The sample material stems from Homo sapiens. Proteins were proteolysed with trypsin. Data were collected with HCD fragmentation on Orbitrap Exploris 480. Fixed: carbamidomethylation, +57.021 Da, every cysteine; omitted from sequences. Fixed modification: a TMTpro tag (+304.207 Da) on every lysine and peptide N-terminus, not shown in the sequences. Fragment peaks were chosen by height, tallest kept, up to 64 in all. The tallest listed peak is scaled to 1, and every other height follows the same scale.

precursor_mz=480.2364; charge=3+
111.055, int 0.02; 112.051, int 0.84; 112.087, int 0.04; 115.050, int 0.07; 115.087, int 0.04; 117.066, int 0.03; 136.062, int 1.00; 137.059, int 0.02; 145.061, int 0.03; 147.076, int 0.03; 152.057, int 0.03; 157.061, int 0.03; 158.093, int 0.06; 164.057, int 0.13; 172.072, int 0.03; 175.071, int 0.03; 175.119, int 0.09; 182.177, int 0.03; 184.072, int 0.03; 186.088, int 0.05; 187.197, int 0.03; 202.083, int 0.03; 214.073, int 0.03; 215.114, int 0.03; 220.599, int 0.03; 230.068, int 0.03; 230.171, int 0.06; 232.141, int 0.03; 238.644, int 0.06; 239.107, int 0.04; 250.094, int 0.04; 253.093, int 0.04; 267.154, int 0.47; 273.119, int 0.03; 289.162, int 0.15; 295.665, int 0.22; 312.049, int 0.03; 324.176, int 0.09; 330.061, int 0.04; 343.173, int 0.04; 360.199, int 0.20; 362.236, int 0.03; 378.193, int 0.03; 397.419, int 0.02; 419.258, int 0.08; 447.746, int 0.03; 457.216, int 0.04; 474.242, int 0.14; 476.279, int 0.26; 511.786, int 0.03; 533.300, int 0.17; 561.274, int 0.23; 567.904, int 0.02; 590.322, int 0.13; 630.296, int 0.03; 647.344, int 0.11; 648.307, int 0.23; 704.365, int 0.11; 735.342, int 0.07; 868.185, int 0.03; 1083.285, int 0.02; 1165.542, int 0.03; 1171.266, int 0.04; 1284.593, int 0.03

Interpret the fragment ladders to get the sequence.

For the precursor at m/z 480.2364 in charge state 3+, the neutral mass is 1437.687 Da.

From a start of water plus a proton (19.018), the y ions read from the C-terminal end:
y1 175.119: +156.101 = R
y2 232.141: +57.022 = G
y3 289.162: +57.021 = G
y4 360.199: +71.037 = A
y5 474.242: +114.043 = N
y6 561.274: +87.032 = S
y7 648.307: +87.033 = S
y8 735.342: +87.035 = S
Beyond the last y ion, up to the whole peptide (MH+): 703.35 = a gap, left open

b ladder (N-terminus first), start = proton (1.007):
b1 362.236: +361.229 = G with the terminal +304.21
b2 419.258: +57.022 = G
b3 476.279: +57.021 = G
b4 533.300: +57.021 = G
b5 590.322: +57.022 = G
b6 647.344: +57.022 = G
b7 704.365: +57.021 = G

Record: peptide GGGGGGGSSSNAGGR, matched; mass 1437.688 Da, calculated.

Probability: 99%
Labelled peaks: 112.087 -> immonium R-NH3, 158.093 -> y1-NH3+, 172.072 -> int GGG, 175.119 -> y1+, 184.072 -> int GGS-H2O, 186.088 -> int AGG, 202.083 -> int GGS, 215.114 -> y2-NH3+, 232.141 -> y2+, 273.119 -> int SNA, 289.162 -> y3+, 343.173 -> y4-NH3+, 360.199 -> y4+, 362.236 -> b1+, 419.258 -> b2+, 457.216 -> y5-NH3+, 474.242 -> y5+, 476.279 -> b3+, 533.300 -> b4+, 561.274 -> y6+, 590.322 -> b5+, 630.296 -> y7-H2O+, 647.344 -> b6+, 648.307 -> y7+, 704.365 -> b7+, 735.342 -> y8+